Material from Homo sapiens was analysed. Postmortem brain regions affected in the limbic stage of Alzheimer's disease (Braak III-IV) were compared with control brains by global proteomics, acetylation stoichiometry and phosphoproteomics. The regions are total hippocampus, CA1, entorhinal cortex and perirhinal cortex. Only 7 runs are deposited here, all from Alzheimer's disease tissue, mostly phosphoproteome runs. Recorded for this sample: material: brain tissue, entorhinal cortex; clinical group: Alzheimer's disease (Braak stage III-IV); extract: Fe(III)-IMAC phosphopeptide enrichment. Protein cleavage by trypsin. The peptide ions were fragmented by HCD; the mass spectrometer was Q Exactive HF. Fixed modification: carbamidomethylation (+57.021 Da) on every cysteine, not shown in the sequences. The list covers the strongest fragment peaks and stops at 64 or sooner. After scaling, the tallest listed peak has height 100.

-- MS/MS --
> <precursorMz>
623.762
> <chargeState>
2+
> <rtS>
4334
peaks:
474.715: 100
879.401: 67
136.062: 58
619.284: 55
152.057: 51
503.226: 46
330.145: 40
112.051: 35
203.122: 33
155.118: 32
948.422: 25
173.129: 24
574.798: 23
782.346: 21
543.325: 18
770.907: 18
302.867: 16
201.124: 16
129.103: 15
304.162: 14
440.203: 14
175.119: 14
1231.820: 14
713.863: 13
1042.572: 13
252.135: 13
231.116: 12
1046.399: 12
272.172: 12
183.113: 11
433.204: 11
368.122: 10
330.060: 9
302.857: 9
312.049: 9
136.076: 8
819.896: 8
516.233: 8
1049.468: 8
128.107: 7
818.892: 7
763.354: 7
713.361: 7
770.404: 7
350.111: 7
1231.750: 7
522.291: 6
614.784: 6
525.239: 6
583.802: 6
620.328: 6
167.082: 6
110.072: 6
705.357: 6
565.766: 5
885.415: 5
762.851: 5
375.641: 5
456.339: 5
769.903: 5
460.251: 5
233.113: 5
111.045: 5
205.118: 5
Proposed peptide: VTS[+79.9663]PYWEER, 99%
Calculated mass: 1245.5067 Da; Explained intensity: 40%; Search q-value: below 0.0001; Protein's organism: Homo sapiens; Measured neutral mass: 1245.509 Da; Order not shown by the fragments: V1-T2
Explained peaks: 136.08: imm(Y), 173.13: a2, 175.12: y1, 183.11: b2-H2O, 201.12: b2, 304.16: y2, 350.11: b3-H2O, 368.12: b3, 433.20: y3, 440.20: y6++, 474.72: y7-H3PO4++, 525.24: y8-H3PO4++, 619.28: y4, 782.35: y5, 879.40: y6, 948.42: y7-H3PO4, 1046.40: y7, 1049.47: y8-H3PO4